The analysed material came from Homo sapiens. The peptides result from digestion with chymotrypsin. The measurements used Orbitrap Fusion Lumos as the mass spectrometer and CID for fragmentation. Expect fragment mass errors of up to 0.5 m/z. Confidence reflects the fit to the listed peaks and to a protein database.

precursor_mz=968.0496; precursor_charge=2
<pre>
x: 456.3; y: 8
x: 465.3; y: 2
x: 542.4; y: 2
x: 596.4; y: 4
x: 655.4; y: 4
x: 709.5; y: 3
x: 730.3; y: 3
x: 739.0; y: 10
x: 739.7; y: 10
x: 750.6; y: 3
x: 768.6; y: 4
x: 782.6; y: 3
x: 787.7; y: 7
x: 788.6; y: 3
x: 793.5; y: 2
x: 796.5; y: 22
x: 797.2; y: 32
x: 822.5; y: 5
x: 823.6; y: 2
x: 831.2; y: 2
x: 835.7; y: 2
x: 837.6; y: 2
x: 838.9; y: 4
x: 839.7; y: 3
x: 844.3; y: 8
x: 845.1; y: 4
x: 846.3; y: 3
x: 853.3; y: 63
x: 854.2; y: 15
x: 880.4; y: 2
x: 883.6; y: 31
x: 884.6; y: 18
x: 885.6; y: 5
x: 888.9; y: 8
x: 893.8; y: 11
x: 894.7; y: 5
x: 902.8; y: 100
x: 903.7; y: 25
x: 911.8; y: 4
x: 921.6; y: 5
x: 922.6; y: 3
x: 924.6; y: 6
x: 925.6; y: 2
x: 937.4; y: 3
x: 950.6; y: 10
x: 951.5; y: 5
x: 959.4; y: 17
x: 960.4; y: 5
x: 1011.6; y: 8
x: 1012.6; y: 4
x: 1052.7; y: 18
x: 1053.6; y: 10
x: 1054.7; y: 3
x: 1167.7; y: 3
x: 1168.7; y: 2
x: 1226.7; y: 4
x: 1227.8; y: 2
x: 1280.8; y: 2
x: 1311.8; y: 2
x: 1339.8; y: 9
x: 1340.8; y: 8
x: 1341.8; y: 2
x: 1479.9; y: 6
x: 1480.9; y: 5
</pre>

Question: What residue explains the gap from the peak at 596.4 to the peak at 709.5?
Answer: The spacing comes out at 113.1. That corresponds to leucine or isoleucine (L/I), residue mass 113.1.

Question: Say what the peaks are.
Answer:
596.4 → y5
709.5 → y6
837.6 → y7
924.6 → y8
1052.7 → y9
1167.7 → y10
1280.8 → y11
1479.9 → y13
456.3 → b4
655.4 → b6
768.6 → b7
883.6 → b8
1011.6 → b9
1226.7 → b11
1339.8 → b12
739.0 → b13++
796.5 → b14++
853.3 → b15++
902.8 → b16++
750.6 → b7-H2O
844.3 → b15-H2O++
959.4 → precursor-H2O++
884.6 → b8 iso1
925.6 → y8 iso1
1012.6 → b9 iso1
1053.6 → y9 iso1
1168.7 → y10 iso1
1227.8 → b11 iso1
1340.8 → b12 iso1
1480.9 → y13 iso1

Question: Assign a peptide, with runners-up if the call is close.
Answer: ALRDAKLDKSQIHDIVL
Chance of being right: 99%

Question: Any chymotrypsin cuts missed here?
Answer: The count is 2, after L2 and L7.

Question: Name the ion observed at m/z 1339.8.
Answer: m/z: 1339.8 | Ion: b12 | Description: the first 12 residues (ALRDAKLDKSQI), charge 1+